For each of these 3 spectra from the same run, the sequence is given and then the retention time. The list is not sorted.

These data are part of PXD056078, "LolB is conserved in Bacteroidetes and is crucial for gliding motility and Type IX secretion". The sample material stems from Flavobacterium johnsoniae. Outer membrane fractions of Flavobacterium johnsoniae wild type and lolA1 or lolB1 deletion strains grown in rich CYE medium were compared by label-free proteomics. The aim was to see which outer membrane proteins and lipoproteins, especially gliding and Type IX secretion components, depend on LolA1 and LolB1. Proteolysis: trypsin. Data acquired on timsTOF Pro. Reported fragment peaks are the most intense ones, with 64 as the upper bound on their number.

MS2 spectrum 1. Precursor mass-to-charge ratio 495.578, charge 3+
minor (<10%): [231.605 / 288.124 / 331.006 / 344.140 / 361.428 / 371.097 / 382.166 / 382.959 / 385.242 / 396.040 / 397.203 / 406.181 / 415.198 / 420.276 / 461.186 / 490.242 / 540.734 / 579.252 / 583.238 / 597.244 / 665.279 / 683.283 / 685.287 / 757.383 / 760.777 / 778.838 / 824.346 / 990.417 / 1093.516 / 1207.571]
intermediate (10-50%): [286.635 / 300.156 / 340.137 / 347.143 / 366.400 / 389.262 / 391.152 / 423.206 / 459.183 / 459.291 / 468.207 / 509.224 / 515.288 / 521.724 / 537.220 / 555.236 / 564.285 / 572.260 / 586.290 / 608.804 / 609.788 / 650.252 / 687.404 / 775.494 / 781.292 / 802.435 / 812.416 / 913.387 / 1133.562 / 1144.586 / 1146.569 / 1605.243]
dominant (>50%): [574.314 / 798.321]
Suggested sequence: MAHQSQDLDAIQK 0.99
Fragment matches:
459.291	y4
574.314	y5
687.404	y6
802.435	y7
340.137	b3
468.207	b4
555.236	b5
683.283	b6
798.321	b7
564.285	y10-18^2
537.220	b5-18
665.279	b6-18
781.292	b7-17
391.152	b7-17^2
540.734	b10-17^2
300.156	internal LDA
459.183	internal QSQD
RT: 17.0 min

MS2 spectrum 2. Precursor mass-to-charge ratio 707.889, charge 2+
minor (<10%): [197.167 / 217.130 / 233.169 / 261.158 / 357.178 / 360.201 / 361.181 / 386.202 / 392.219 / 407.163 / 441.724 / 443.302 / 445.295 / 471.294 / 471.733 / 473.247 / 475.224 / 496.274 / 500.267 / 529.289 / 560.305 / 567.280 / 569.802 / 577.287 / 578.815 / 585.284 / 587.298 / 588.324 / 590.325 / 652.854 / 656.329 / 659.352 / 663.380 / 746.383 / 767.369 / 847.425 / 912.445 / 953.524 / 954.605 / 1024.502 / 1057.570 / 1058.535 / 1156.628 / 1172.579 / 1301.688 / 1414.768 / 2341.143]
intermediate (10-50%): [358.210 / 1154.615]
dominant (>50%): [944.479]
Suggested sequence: LFPIPTSALDANR 0.99
Fragment matches:
360.201	y3
475.224	y4
659.352	y6
746.383	y7
847.425	y8
944.479	y9
1057.570	y10
529.289	y10^2
1154.615	y11
1301.688	y12
261.158	b2
358.210	b3
471.294	b4
233.169	a2
443.302	a4
1414.768	parent
357.178	internal PTSA
496.274	internal PIPTS
585.284	internal PTSALD
RT: 44.1 min

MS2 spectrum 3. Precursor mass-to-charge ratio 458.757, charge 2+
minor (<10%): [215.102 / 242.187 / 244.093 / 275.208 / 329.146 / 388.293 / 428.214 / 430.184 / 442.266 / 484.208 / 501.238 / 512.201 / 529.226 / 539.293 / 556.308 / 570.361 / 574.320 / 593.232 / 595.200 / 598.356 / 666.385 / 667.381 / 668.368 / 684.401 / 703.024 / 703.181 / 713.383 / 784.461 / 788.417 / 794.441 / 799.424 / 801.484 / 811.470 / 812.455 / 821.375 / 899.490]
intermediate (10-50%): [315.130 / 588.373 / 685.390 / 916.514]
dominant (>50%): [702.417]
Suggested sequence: DVNEALKK 0.99
Fragment matches:
275.208	y2
388.293	y3
588.373	y5
702.417	y6
801.484	y7
215.102	b2
329.146	b3
529.226	b5
570.361	y5-18
684.401	y6-18
685.390	y6-17
784.461	y7-17
512.201	b5-17
916.514	parent
242.187	internal LK
244.093	internal NE
315.130	internal NEA
428.214	internal NEAL
442.266	internal EALK
RT: 11.3 min